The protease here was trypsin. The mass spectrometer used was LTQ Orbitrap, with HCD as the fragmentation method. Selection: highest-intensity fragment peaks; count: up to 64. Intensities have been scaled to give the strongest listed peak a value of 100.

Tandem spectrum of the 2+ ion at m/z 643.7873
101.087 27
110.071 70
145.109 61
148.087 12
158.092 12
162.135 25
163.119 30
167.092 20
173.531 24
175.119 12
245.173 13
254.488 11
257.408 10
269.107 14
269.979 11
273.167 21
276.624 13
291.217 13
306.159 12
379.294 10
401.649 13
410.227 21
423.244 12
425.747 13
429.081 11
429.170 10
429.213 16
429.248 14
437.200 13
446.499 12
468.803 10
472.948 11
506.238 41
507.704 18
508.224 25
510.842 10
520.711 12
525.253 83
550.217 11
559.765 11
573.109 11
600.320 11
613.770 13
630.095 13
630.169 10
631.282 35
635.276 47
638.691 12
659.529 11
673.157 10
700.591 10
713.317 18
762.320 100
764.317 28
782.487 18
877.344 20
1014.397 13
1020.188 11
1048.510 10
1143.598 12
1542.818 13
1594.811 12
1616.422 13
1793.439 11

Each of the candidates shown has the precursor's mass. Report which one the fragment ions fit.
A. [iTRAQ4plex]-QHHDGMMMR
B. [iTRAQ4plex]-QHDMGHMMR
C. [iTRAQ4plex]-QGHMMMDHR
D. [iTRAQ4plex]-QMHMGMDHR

Selected: B, [iTRAQ4plex]-QHDMGHMMR.

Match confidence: 99%
Fragment matches:
- 110.071: immonium H
- 145.109: tag ion
- 158.092: y1-NH3
- 175.119: y1
- 245.173: a1
- 269.107: int(HM)
- 273.167: b1
- 306.159: y2
- 410.227: b2
- 437.200: y3
- 507.704: y8 2+
- 508.224: b3-NH3
- 525.253: b3
- 631.282: y5
- 635.276: parent-NH3 2+
- 713.317: b5
- 762.320: y6
- 877.344: y7
- 1014.397: y8